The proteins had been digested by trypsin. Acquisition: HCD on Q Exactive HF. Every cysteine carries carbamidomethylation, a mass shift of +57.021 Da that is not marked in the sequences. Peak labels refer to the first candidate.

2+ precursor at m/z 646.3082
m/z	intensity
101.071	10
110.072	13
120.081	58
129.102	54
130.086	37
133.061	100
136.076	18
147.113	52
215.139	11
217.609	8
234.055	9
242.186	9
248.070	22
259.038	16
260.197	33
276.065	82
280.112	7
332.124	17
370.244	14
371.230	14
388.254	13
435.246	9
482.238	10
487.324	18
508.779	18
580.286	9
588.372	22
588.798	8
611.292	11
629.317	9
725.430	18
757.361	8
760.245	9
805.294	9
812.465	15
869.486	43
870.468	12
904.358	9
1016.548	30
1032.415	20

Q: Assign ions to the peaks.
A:
| m/z | ion |
|---|---|
| 147.113 | y1 +K |
| 260.197 | y2 +L |
| 388.254 | y3 +Q |
| 487.324 | y4 +V |
| 588.372 | y5 +T |
| 725.430 | y6 +H |
| 812.465 | y7 +S |
| 869.486 | y8 +G |
| 435.246 | y8++ |
| 1016.548 | y9 +F |
| 508.779 | y9++ |
| 588.798 | y10++ +C |
| 276.065 | b2 +DC |
| 805.294 | b7 |
| 904.358 | b8 +V |
| 1032.415 | b9 +Q |
| 129.102 | y1-H2O |
| 130.086 | y1-NH3 |
| 242.186 | y2-H2O |
| 370.244 | y3-H2O |
| 371.230 | y3-NH3 |
| 580.286 | y10-NH3++ |
| 248.070 | a2 |
| 101.071 | imm(Q) |
| 110.072 | imm(H) |
| 120.081 | imm(F) |

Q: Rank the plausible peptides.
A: DCFGSHTVQLK
Assignment confidence: 0.99

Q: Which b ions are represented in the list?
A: b2, b7, b8 and b9.

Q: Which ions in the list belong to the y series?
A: y1, y2, y3, y4, y5, y6, y7, y8, y9 and y10.

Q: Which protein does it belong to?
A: 6-phosphogluconate dehydrogenase, decarboxylating (H312_03375, A0A059EW14), residues 432 to 442.

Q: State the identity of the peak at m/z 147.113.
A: Assignment for m/z 147.113: y1, i.e. the last residue (K), charge 1+.